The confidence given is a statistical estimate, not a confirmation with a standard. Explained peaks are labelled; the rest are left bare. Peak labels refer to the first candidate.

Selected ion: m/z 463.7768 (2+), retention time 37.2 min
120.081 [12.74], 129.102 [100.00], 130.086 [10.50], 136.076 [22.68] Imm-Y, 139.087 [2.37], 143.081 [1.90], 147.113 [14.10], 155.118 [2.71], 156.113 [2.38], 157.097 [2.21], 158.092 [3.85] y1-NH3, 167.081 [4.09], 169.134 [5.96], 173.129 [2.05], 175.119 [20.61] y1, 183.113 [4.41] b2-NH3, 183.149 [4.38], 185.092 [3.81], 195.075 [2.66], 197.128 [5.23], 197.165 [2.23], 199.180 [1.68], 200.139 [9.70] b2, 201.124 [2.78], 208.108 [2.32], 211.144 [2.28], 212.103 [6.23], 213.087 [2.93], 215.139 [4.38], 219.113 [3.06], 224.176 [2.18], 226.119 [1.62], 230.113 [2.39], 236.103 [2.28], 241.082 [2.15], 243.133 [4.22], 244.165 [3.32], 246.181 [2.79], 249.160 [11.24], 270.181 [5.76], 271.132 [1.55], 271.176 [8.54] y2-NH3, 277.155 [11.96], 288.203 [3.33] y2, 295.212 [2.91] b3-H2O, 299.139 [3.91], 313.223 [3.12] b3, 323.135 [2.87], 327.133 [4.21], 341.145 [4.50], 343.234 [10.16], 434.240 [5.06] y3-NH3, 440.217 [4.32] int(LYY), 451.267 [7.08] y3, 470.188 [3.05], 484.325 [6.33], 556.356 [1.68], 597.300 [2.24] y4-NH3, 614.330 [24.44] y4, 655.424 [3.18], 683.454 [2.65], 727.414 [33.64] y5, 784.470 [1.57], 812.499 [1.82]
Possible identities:
1. AKLYYIR: near certain, 99%
Mods: none | Formula: C45H71N11O10 | Calculated monoisotopic mass: 925.5385 Da | Precursor mass error: +0.5 ppm | Explained intensity: 34% | Cleavages seen: 5 of 6 | Taxon: Treponema denticola | Precursor neutral mass: 925.539 Da | Order not fixed by the main ion series: A1-K2

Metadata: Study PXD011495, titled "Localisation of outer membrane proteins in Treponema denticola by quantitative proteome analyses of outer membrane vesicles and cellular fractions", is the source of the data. Sample organism: Treponema denticola ATCC 35405. Sample details: strain: ATCC 35405. Digestion of the proteins employed trypsin. The experiment used Q Exactive as its mass spectrometer.